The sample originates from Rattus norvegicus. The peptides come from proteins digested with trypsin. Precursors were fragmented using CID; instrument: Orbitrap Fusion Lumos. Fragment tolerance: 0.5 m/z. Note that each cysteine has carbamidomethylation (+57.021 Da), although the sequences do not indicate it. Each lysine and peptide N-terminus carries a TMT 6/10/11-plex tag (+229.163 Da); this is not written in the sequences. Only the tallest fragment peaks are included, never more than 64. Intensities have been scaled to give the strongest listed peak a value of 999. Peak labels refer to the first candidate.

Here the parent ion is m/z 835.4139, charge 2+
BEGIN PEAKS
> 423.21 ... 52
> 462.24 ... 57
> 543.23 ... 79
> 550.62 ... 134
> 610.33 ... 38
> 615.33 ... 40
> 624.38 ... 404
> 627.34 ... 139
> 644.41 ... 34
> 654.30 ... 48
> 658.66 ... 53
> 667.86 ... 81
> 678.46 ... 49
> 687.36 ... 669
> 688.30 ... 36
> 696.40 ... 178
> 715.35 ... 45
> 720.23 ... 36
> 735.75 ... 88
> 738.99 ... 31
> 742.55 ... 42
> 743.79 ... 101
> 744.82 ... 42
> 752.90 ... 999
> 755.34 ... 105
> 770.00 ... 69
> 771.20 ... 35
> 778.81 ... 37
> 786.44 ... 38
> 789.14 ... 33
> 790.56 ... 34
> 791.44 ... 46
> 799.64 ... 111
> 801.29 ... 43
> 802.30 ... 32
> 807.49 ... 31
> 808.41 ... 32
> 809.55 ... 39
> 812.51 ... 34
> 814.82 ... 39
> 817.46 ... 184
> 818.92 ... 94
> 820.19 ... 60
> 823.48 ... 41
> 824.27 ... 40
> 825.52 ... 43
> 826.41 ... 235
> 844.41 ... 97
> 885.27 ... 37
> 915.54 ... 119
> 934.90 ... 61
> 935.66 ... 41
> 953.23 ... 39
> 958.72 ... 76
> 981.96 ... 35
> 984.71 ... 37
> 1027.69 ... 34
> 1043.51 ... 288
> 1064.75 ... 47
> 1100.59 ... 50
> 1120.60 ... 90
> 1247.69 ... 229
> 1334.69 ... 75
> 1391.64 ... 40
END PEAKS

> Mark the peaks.
423.21 y(4)
627.34 y(6) +GF
755.34 y(7) +Q
644.41 b(4)
715.35 b(5) +A
844.41 b(6) +E
915.54 b(7) +A
1043.51 b(8) +Q
1100.59 b(9) +G
1247.69 b(10) +F
1334.69 b(11) +S
1391.64 b(12) +G
610.33 y(6)-NH3
808.41 y(8)-H2O
687.36 a(5)
826.41 y(8) or b(6)-H2O

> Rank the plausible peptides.
AVEDAEAQGFSGLF (confidence 99%)

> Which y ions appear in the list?
y4, y6 and y7.

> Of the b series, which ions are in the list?
b4, b5, b6, b7, b8, b9, b10, b11 and b12.

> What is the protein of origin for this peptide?
Vacuolar protein sorting-associated protein 18 homolog (Vps18, F7F0E9), residues 235 to 248.

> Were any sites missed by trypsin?
No, none.